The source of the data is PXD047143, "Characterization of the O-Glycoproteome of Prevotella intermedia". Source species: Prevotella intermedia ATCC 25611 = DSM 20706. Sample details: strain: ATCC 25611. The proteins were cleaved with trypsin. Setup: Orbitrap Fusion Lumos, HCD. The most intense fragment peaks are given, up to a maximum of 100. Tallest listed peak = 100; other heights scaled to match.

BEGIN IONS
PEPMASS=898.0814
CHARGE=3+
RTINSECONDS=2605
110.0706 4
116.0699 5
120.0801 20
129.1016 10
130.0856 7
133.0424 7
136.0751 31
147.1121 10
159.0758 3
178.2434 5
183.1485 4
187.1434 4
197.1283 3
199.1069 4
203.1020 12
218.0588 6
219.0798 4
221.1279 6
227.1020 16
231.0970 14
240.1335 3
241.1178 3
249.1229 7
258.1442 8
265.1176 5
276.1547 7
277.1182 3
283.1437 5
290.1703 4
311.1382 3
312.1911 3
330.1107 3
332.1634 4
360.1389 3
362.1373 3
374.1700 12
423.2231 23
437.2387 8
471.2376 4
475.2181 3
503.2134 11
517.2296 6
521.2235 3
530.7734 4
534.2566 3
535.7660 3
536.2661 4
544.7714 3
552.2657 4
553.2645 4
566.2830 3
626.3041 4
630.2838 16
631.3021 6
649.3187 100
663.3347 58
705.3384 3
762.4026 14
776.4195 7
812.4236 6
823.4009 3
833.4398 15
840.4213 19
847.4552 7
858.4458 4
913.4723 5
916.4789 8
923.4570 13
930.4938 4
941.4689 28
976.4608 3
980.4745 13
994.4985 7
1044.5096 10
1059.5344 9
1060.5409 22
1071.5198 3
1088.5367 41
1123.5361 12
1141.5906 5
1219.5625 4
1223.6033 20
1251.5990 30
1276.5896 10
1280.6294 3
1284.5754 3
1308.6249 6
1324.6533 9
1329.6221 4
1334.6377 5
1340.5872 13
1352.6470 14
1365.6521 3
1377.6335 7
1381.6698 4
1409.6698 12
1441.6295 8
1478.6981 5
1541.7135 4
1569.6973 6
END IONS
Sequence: TEENRPLTFYTGC(cam)E(me)M(ox)ALPEFEK
Confidence in the match: good
Next best: none
Elemental formula: C118H178N28O40S2 | Monoisotopic mass: 2691.2197 Da | Intensity explained: 80% | Bond coverage: 18 of 21 | Observed mass: 2691.222 Da | Order not shown by the fragments: T1-E2, N4-R5, P6-L7
Peaks accounted for:
120.0801 → Imm-F
129.1016 → y1-H2O
130.0856 → y1-NH3
133.0424 → Imm-C(cam)
136.0751 → Imm-Y
147.1121 → y1
159.0758 → TG internal
199.1069 → PE-CO internal
203.1020 → a2
218.0588 → GC(cam) internal
219.0798 → M(ox)A internal
221.1279 → TF-CO internal
227.1020 → PE internal
231.0970 → b2
249.1229 → TF internal
258.1442 → y2-H2O
265.1176 → YT internal
276.1547 → y2
277.1182 → EF internal
283.1437 → FY-CO internal
311.1382 → FY internal
312.1911 → PLT internal
332.1634 → M(ox)AL internal
360.1389 → b3
362.1373 → E(me)M(ox)A internal
374.1700 → PEF internal
423.2231 → y3
471.2376 → b8(2+)
475.2181 → E(me)M(ox)AL internal
503.2134 → PEFE internal
534.2566 → y4-H2O
535.7660 → b9-H2O(2+)
536.2661 → b9-H2O(2+) 13C
544.7714 → b9(2+)
552.2657 → y4
553.2645 → y9-H2O(2+)
626.3041 → b10(2+)
630.2838 → b5
631.3021 → y5-H2O
649.3187 → y5
705.3384 → b12(2+)
762.4026 → y6
812.4236 → a7
823.4009 → b7-NH3
833.4398 → y7
840.4213 → b7
913.4723 → a8
916.4789 → y8-CH4SO
923.4570 → b8-H2O
941.4689 → b8
980.4745 → y8
1059.5344 → y9-CH4SO
1060.5409 → a9
1088.5367 → b9
1123.5361 → y9
1219.5625 → y10-CH4SO
1223.6033 → a10
1251.5990 → b10
1276.5896 → y11-CH4SO
1324.6533 → a11
1334.6377 → b11-H2O
1340.5872 → y11
1352.6470 → b11
1377.6335 → y12-CH4SO
1381.6698 → a12
1409.6698 → b12
1441.6295 → y12
1541.7135 → a13
1569.6973 → b13